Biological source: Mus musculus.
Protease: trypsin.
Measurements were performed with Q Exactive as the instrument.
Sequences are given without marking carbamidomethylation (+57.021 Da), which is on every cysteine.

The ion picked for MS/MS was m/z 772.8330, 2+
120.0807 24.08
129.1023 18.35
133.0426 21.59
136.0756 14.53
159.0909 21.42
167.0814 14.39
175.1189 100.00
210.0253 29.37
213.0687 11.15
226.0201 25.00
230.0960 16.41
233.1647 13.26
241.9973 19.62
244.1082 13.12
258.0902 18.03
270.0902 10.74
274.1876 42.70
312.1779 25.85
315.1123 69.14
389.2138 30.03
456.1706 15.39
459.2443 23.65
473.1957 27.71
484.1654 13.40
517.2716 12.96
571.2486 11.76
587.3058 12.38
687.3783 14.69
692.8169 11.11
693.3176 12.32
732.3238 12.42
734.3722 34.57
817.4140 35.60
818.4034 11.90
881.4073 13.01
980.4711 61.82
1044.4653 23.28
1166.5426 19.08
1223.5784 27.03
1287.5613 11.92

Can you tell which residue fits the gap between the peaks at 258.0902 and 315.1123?
The gap equals 57.0221 and corresponds to glycine (G), which has a residue mass of 57.0215.

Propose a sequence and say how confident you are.
* CPGWYM(ox)FQFHR, probability 0.99

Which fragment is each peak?
120.0807	immonium F
133.0426	a1+
136.0756	immonium Y
159.0909	immonium W
175.1189	y1+
230.0960	a2+
244.1082	internal GW
258.0902	b2+
312.1779	y2+
315.1123	b3+
459.2443	y3+
587.3058	y4+
692.8169	y10++
693.3176	y10++ iso1
734.3722	y5+
817.4140	y6-CH4SO+
881.4073	y6+
980.4711	y7-CH4SO+
1044.4653	y7+
1223.5784	y9-CH4SO+
1287.5613	y9+